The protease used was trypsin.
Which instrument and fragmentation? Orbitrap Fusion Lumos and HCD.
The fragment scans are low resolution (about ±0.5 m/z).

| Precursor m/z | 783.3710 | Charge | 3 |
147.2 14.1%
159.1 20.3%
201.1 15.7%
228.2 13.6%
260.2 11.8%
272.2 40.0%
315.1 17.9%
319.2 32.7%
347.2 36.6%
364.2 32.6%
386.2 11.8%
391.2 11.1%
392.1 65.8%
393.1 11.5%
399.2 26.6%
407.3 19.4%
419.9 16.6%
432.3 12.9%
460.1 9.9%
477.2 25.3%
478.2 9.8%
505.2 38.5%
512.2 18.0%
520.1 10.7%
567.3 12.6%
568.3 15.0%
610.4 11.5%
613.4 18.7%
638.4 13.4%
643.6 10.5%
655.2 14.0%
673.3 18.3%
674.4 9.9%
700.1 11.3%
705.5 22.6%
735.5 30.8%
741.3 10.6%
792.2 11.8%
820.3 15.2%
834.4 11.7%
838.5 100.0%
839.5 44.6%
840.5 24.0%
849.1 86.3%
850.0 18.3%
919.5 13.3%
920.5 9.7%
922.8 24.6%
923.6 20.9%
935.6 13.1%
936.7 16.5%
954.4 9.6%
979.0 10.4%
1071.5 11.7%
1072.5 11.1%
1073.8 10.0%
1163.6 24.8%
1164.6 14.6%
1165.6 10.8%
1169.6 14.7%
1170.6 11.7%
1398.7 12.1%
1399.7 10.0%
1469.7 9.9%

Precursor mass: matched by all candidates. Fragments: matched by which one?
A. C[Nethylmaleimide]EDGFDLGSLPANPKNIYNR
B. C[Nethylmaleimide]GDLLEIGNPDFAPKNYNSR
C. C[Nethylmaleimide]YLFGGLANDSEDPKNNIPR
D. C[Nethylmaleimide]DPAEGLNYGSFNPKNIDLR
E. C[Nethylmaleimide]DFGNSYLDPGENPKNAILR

Answer: C
Matched b and y ions by option: 1 for A, 3 for B, 18 for C, 2 for D and 1 for E.

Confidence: 0.99
Assigned peaks: 272.2: y2; 613.4: y5; 838.5: y7; 419.9: y7 2+; 1169.6: y10; 1398.7: y12; 700.1: y12 2+; 1469.7: y13; 735.5: y13 2+; 792.2: y14 2+; 820.3: y15 2+; 849.1: y16 2+; 922.8: y17 2+; 979.0: y18 2+; 392.1: b2; 505.2: b3; 935.6: y8-H2O; 201.1: a1; 364.2: a2; 477.2: a3 or y8 2+; 393.1: b2 iso1; 839.5: y7 iso1; 1170.6: y10 iso1; 1399.7: y12 iso1